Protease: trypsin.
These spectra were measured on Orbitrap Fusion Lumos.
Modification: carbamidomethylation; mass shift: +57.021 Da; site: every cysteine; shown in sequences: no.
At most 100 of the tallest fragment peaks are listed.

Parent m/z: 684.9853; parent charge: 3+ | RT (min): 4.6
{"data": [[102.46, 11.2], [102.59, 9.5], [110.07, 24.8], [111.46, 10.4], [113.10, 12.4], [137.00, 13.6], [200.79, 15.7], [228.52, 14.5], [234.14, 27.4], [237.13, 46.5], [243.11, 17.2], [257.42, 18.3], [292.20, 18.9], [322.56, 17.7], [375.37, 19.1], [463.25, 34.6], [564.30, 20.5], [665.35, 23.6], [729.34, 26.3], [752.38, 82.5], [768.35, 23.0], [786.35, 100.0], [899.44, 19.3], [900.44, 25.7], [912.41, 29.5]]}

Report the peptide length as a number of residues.
19 residues in total.

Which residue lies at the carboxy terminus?
K, that is, lysine.

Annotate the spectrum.
234.14 = y2; 463.25 = y4; 564.30 = y5; 665.35 = y6; 752.38 = y7; 912.41 = y8; 237.13 = b2; 729.34 = b7; 786.35 = b8; 899.44 = b9; 768.35 = b8-H2O; 243.11 = int(NQ); 110.07 = imm(H)

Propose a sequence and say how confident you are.
VHTGGYNGLNQCSTTTQSK
Match confidence: firm, 99%

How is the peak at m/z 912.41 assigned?
Ion y8 is the peak at m/z 912.41: the last 8 residues (CSTTTQSK), charge 1+.

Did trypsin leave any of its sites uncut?
No site was missed.